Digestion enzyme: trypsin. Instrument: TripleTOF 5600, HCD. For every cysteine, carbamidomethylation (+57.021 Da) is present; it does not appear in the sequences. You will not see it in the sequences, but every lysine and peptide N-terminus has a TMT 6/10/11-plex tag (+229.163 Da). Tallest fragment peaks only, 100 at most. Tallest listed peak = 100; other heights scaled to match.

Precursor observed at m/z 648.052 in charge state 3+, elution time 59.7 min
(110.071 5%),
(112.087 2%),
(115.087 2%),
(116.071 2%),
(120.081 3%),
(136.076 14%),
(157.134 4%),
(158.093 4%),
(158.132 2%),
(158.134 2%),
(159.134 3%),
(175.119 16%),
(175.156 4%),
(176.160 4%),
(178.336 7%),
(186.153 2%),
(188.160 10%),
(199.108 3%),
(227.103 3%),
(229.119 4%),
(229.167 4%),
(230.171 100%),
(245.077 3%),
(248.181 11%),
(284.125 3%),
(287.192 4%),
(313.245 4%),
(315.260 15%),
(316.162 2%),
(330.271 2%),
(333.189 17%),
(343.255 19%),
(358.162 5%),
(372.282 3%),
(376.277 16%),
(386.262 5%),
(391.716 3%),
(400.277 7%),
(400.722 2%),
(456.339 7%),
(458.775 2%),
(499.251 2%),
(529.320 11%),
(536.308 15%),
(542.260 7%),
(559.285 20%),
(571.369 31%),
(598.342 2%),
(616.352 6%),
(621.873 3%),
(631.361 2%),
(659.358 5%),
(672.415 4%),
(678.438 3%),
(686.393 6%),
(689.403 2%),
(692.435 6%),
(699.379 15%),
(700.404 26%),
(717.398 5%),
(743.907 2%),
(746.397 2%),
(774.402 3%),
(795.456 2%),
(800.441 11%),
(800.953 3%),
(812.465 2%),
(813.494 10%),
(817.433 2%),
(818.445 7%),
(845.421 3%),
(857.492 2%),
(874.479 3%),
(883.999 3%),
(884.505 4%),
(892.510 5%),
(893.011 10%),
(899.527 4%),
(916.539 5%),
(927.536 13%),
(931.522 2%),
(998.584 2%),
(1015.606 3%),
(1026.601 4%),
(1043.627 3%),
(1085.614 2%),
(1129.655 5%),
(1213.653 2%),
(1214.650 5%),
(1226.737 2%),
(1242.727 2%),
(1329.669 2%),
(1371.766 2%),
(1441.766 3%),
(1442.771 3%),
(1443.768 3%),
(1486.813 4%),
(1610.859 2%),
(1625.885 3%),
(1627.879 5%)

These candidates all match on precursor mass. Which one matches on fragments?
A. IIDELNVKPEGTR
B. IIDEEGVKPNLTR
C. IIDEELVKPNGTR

Candidate A.

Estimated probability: 99%
Fragment assignments:
- 112.087: Imm-R-NH3
- 158.093: y1-NH3
- 175.119: y1
- 230.171: intact tag
- 284.125: int PEG
- 315.260: a1
- 316.162: y3-NH3
- 333.189: y3
- 343.255: b1
- 358.162: int IDE
- 456.339: b2
- 458.775: y6 2+
- 542.260: y5-NH3
- 559.285: y5
- 571.369: b3
- 621.873: y9 2+
- 672.415: a4
- 686.393: y10 2+
- 692.435: b8 2+
- 700.404: b4
- 743.907: y11 2+
- 800.441: y12 2+
- 813.494: b5
- 884.505: b12 2+
- 899.527: y6-NH3
- 916.539: y6
- 927.536: b6
- 998.584: y7-NH3
- 1015.606: y7
- 1026.601: b7
- 1129.655: y8
- 1242.727: y9
- 1371.766: y10
- 1486.813: y11